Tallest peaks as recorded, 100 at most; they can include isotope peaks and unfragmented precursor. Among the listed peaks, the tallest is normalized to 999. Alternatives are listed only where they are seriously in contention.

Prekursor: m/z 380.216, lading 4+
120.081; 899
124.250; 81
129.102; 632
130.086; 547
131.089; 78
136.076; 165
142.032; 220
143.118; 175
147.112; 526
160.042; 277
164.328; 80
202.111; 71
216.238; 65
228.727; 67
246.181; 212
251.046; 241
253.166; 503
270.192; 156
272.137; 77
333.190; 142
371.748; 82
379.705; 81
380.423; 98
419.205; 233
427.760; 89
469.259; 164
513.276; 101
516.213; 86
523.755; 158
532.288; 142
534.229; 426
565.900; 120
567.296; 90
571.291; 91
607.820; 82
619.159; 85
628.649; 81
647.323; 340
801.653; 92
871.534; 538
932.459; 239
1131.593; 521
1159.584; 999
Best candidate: IRFDDERLNLVK
Confidence: 0.99
Molecular formula: C67H112N20O20
Explained intensity: 69%
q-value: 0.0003
Neutral mass: 1516.835 Da
Residues whose order the peaks leave open: I1-R2, F3-D4, L8-N9
Fragment annotation:
- 120.081: immonium F
- 129.102: y1-H2O
- 130.086: y1-NH3
- 131.089: y1-NH3 iso1
- 147.112: y1
- 246.181: y2
- 253.166: b2-NH3
- 270.192: b2
- 371.748: y6++
- 419.205: internal-RFD
- 427.760: y7-NH3++
- 513.276: internal-ERLN
- 532.288: b4
- 534.229: internal-RFDD
- 571.291: b9-H2O++
- 871.534: y7
- 932.459: b7
- 1131.593: a9
- 1159.584: b9

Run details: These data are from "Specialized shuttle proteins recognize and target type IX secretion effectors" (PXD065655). The analysed material came from Flavobacterium johnsoniae. Experimental condition: strain: CJ1827 (streptomycin-resistant derivative of ATCC 17061); material: cell lysate; medium: Casitone Yeast Extract (CYE); extract: anti-GFP co-immunoprecipitation after DSSO cross-linking. Proteolysis: trypsin. The measurements were made on Q Exactive Plus. Processing: isotope clusters collapsed and converted to charge 1; other peaks left as measured.